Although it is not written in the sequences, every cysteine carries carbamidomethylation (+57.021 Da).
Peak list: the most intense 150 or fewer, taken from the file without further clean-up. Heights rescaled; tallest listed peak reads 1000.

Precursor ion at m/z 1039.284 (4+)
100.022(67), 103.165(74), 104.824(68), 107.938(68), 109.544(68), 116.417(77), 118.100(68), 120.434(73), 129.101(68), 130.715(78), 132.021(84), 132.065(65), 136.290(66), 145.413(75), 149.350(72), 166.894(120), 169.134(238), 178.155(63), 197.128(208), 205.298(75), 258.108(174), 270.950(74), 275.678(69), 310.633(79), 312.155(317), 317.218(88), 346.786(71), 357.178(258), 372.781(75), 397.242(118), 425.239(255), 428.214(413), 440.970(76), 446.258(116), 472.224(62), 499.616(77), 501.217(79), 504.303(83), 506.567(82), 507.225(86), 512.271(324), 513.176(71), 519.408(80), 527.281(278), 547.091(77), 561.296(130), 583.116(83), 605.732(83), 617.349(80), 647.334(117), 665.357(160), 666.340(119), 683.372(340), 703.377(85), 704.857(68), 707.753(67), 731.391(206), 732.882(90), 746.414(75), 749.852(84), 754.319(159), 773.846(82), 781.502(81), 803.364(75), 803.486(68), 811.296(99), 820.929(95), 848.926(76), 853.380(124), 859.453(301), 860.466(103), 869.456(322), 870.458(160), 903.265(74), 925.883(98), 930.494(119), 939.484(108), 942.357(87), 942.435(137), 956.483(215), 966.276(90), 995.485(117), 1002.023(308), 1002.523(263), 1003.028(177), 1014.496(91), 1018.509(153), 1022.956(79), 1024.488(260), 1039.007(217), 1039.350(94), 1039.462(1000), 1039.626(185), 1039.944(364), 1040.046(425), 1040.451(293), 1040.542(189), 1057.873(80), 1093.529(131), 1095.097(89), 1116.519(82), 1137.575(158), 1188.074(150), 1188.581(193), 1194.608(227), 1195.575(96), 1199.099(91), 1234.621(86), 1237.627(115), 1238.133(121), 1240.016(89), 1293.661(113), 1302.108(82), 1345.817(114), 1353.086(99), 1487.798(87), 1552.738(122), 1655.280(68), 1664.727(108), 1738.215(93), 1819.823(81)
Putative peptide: PVDLSK[+43.0058]WSGPLSLQEVDEQPQHPLHVTYAGAAVDELGK 99%
PTMs: carbamylation on K6 | Monoisotopic mass: 4153.0756 Da | Share of listed intensity explained: 39% | Cleavages seen: 19 of 37 | Source protein: Phosphatidylethanolamine-binding protein 1 (PEBP1, P30086) | Protein positions: 2-39 | Taxon: Homo sapiens
Fragment ions:
* 129.101 = y1-H2O
* 169.134 = a2
* 197.128 = b2
* 258.108 = int. QE
* 312.155 = b3
* 317.218 = y3
* 357.178 = int. QEV
* 397.242 = a4
* 425.239 = b4
* 446.258 = y4
* 512.271 = b5
* 561.296 = y5
* 647.334 = y13²⁺
* 665.357 = b6-H2O
* 666.340 = b6-NH3
* 683.372 = b6
* 703.377 = b13-H2O²⁺
* 731.391 = y7
* 820.929 = y16²⁺
* 859.453 = y9
* 869.456 = b7
* 870.458 = b7 isotope
* 930.494 = y10
* 939.484 = b17-NH3²⁺
* 956.483 = b8
* 995.485 = b9-H2O
* 1002.023 = y19²⁺
* 1002.523 = y19²⁺ isotope
* 1003.028 = y19²⁺ 2nd isotope
* 1093.529 = b10-NH3
* 1188.074 = y22²⁺
* 1188.581 = y22²⁺ isotope
* 1194.608 = y12
* 1237.627 = y23²⁺
* 1238.133 = y23²⁺ isotope
* 1293.661 = y13

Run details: The sample originates from Homo sapiens. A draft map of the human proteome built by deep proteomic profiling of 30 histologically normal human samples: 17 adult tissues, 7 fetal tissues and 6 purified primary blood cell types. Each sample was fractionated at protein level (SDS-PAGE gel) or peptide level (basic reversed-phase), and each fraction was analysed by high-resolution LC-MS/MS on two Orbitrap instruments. Conditions of this sample: clinical group: histologically normal; time: adult; material: CD4+ T cells; extract: SDS-PAGE gel protein fractionation; method: gel fractionation, LTQ Orbitrap Velos; fraction: 11. Digestion protease: trypsin. Fragmentation | HCD.